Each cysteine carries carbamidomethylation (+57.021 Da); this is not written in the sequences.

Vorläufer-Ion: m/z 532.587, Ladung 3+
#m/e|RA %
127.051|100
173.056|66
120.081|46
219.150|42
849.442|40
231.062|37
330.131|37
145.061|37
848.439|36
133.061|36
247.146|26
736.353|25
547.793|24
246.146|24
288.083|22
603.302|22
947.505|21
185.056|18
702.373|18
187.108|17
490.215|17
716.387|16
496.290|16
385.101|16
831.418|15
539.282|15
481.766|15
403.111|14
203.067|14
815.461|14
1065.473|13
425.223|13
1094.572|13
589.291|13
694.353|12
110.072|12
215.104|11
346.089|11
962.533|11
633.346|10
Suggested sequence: GDDDVFVNTHHILN (0.99)
PTMs: none | Chemical formula: C69H102N20O24 | Calculated monoisotopic mass: 1594.7376 Da | Share of listed intensity explained: 68% | Protein: N-acetyllactosaminide beta-1,3-N-acetylglucosaminyltransferase 2 (B3GNT2, Q9NY97)
Peak assignments:
mz,ion
133.061,y1
246.146,y2
496.290,y4
633.346,y5
848.439,y7
947.505,y8
1094.572,y9
547.793,y9^2+
173.056,b2
288.083,b3
403.111,b4
716.387,y6-H2O
831.418,y7-NH3
539.282,y9-NH3^2+
385.101,b4-H2O
145.061,a2
187.108,internal DV-CO
203.067,internal DD-CO
215.104,internal DV
219.150,internal VF-CO
231.062,internal DD
247.146,internal VF
330.131,internal DDV
346.089,internal DDD
490.215,internal NTHH
110.072,Imm-H
120.081,Imm-F

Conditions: This sample is of Homo sapiens origin. Frag. method: HCD.